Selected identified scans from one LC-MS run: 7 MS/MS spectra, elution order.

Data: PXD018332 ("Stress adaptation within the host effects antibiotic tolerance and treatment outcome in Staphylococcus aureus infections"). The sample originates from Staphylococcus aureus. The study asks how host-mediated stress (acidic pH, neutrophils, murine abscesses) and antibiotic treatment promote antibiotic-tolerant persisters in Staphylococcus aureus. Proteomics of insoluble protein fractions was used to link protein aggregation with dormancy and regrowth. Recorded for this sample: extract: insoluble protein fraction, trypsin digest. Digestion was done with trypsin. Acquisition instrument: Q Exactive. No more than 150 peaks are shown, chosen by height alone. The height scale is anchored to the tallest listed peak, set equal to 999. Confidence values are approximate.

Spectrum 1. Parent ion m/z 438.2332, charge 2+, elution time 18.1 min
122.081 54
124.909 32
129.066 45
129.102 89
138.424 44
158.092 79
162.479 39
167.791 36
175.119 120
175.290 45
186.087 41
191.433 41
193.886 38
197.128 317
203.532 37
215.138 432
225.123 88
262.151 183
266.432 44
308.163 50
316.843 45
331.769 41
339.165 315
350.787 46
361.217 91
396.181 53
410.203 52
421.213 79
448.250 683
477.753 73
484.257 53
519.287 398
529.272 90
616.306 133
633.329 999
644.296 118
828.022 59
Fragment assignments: 158.092 y1-NH3, 175.119 y1, 186.087 int. NA, 215.138 a2, 225.123 b2-H2O, 262.151 y2, 308.163 y6-H2O(2+), 339.165 b3-H2O, 361.217 y3, 410.203 b4-H2O, 448.250 y4, 519.287 y5, 616.306 y6-NH3, 633.329 y6
Ranking:
1. EINASVSR (0.99)
Calculated monoisotopic mass: 874.4508 Da; Precursor mass error: +1.1 ppm; Taxon: Staphylococcus aureus

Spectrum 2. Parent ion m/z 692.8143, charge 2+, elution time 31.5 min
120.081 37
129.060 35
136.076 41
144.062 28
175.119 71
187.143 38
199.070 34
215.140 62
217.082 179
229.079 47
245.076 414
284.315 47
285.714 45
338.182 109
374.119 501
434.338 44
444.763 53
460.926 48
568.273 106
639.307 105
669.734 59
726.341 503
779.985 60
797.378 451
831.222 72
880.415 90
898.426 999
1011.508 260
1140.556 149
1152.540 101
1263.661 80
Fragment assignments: 136.076 imm Y, 175.119 y1, 187.143 int. IT-CO, 215.140 int. IT, 217.082 a2, 245.076 b2, 338.182 y2, 374.119 b3, 568.273 y4, 639.307 y5, 726.341 y6, 797.378 y7, 880.415 y8-H2O, 898.426 y8, 1011.508 y9, 1140.556 y10
Ranking:
1. DEEITASATEYR (0.99)
Calculated monoisotopic mass: 1383.6154 Da; Precursor mass error: -1.0 ppm; Taxon: Staphylococcus aureus

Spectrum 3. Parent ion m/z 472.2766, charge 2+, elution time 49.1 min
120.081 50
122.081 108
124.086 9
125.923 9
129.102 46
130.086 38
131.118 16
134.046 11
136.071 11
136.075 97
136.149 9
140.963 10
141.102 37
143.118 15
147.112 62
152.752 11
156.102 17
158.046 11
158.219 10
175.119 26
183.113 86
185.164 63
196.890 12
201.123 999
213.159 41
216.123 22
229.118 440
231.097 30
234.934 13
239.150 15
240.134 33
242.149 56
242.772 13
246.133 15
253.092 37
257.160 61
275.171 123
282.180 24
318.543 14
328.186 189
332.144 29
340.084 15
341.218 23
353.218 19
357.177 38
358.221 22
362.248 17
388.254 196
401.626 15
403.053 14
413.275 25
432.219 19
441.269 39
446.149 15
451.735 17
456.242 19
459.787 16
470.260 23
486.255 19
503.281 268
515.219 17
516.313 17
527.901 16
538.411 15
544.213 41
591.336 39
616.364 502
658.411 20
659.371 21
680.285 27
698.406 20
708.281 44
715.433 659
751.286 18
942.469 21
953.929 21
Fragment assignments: 129.102 y1-H2O, 130.086 y1-NH3, 147.112 y1, 185.164 int. LV-CO, 201.123 a2, 213.159 int. LV, 229.118 b2, 242.149 int. LQ, 257.160 y2-H2O, 275.171 y2, 328.186 b3, 357.177 int. DLQ, 358.221 y6(2+), 388.254 y3, 413.275 a4, 441.269 b4, 470.260 int. IDLQ, 486.255 y4-NH3, 503.281 y4, 616.364 y5, 698.406 y6-NH3, 715.433 y6
Ranking:
1. DLVIDLQK (0.99)
Calculated monoisotopic mass: 942.5386 Da; Precursor mass error: +0.1 ppm; Taxon: Staphylococcus aureus

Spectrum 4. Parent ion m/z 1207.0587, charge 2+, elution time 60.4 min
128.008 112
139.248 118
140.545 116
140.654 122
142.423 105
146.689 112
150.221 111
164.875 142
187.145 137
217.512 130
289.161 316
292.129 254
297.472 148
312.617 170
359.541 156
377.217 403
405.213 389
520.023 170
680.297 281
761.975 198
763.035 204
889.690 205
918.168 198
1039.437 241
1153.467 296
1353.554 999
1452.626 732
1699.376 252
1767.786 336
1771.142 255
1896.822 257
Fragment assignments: 289.161 y2, 292.129 b3, 377.217 a4, 405.213 b4, 680.297 y5, 1153.467 y10, 1353.554 y12, 1452.626 y13
Ranking:
1. YGAILENTVVAEDGSVDFEDNR (0.90)
Calculated monoisotopic mass: 2412.1081 Da; Precursor mass error: -2.2 ppm

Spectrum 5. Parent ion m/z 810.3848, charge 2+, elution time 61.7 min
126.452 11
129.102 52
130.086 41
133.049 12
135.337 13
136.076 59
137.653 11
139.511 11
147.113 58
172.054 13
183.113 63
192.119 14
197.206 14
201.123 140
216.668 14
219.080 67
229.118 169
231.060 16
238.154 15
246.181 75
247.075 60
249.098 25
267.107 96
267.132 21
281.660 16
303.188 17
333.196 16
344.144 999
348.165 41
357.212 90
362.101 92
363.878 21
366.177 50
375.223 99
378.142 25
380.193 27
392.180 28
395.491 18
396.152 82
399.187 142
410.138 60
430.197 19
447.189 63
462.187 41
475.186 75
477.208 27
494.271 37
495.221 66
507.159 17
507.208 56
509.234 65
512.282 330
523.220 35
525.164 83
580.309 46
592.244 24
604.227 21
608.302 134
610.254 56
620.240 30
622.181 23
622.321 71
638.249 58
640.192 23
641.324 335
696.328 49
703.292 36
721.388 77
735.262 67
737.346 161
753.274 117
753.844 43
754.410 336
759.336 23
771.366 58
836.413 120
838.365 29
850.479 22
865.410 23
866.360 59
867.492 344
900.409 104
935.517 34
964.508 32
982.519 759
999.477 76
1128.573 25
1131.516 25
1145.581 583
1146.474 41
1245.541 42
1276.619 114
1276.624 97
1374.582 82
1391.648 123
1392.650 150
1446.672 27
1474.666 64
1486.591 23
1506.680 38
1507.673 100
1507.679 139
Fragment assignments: 129.102 y1-H2O, 130.086 y1-NH3, 136.076 imm Y, 147.113 y1, 201.123 a2, 219.080 int. DM-CO, 229.118 b2, 231.060 int. DD, 246.181 y2, 247.075 int. DM, 249.098 int. EH-H2O, 267.107 int. EH, 344.144 b3, 348.165 int. HEV-H2O, 357.212 y3-H2O, 362.101 int. DDM, 366.177 int. HEV, 375.223 y3, 378.142 int. EHE-H2O, 380.193 int. IEH, 392.180 int. YDL, 396.152 int. EHE, 410.138 int. DMY, 447.189 a4, 475.186 b4, 494.271 y4-H2O, 495.221 int. EHEV, 509.234 int. IEHE, 512.282 y4, 523.220 int. MYDL, 525.164 int. DDMY, 610.254 a5, 620.240 b5-H2O, 638.249 b5, 641.324 y5, 696.328 y11(2+), 735.262 b6-H2O, 753.274 b6, 753.844 y12(2+), 754.410 y6, 838.365 a7, 866.360 b7, 867.492 y7, 964.508 y8-H2O, 982.519 y8, 1145.581 y9, 1245.541 b10, 1276.624 y10, 1374.582 b11, 1391.648 y11, 1392.650 y11 iso1, 1506.680 y12
Ranking:
1. LDDMYDLIEHEVK (0.99)
Calculated monoisotopic mass: 1618.7549 Da; Precursor mass error: +0.1 ppm; Taxon: Staphylococcus aureus

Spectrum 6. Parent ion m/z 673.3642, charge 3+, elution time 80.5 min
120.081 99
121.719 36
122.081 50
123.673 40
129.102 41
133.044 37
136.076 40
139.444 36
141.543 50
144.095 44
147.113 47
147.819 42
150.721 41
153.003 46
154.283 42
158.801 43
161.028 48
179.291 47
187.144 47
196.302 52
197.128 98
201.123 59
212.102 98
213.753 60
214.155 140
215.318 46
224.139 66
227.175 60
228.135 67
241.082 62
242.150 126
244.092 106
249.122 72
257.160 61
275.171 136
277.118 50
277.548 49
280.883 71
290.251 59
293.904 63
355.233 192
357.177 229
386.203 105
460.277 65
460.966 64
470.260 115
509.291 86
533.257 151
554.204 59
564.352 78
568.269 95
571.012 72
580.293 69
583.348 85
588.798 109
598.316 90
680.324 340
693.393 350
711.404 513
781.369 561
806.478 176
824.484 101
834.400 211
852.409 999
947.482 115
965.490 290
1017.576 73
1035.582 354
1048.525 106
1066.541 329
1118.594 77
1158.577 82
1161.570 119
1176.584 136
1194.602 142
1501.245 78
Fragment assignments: 120.081 imm F, 129.102 y1-H2O, 147.113 y1, 214.155 a2, 224.139 b2-H2O, 227.175 int. LI, 228.135 int. IN, 242.150 b2, 244.092 int. NE, 249.122 int. TF, 257.160 y2-H2O, 275.171 y2, 277.118 int. FE, 355.233 b3, 357.177 int. INE, 386.203 y3-H2O, 470.260 int. IINE, 533.257 y4, 564.352 b5-H2O, 588.798 y10-H2O(2+), 680.324 y5, 693.393 b6-H2O, 711.404 b6, 781.369 y6, 806.478 b7-H2O, 824.484 b7, 834.400 y7-H2O, 852.409 y7, 947.482 y8-H2O, 965.490 y8, 1035.582 b9-H2O, 1048.525 y9-H2O, 1066.541 y9, 1176.584 y10-H2O, 1194.602 y10
Ranking:
1. QLIINEIQTLATFEEQK (0.99)
Calculated monoisotopic mass: 2017.0732 Da; Precursor mass error: -1.2 ppm; Taxon: Staphylococcus aureus

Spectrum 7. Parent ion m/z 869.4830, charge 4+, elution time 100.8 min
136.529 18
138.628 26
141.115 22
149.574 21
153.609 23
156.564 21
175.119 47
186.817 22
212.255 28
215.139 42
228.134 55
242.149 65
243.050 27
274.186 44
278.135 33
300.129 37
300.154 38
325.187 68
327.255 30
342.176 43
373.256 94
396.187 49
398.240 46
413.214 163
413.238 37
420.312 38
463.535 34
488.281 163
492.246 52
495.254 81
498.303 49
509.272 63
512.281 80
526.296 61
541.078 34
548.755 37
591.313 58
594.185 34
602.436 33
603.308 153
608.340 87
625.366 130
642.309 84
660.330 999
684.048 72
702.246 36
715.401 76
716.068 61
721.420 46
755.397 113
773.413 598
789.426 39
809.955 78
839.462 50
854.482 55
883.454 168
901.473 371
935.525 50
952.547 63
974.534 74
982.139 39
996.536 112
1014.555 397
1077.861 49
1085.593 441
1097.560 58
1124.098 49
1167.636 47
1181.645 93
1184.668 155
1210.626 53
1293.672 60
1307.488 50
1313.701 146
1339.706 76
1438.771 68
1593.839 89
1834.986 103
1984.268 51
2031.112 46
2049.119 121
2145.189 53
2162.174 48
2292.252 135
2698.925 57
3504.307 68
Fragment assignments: 175.119 y1, 215.139 int. TI, 228.134 b2, 242.149 int. IQ, 274.186 y2, 300.129 int. NNA, 300.154 int. EVA, 342.176 b3, 373.256 y3, 396.187 b4-NH3, 398.240 int. NALV, 413.214 b4, 413.238 int. LEVA, 488.281 y4, 498.303 a5, 509.272 b5-NH3, 526.296 b5, 603.308 y5, 608.340 b6-NH3, 625.366 b6, 642.309 int. PKEEGT, 660.330 y6, 721.420 b7-NH3, 755.397 y7-H2O, 773.413 y7, 883.454 y8-H2O, 901.473 y8, 935.525 b9-NH3, 952.547 b9, 974.534 b18(2+), 996.536 y9-H2O, 1014.555 y9, 1085.593 y10, 1167.636 y11-NH3, 1184.668 y11, 1313.701 y12, 1593.839 b15, 1834.986 b17, 2031.112 b19-H2O, 2049.119 b19, 2145.189 b20-NH3
Ranking:
1. INNALVIDVPKEEGTIQLTLEVALQLGDDVVR (0.99)
Calculated monoisotopic mass: 3473.8981 Da; Precursor mass error: +1.4 ppm; Taxon: Staphylococcus aureus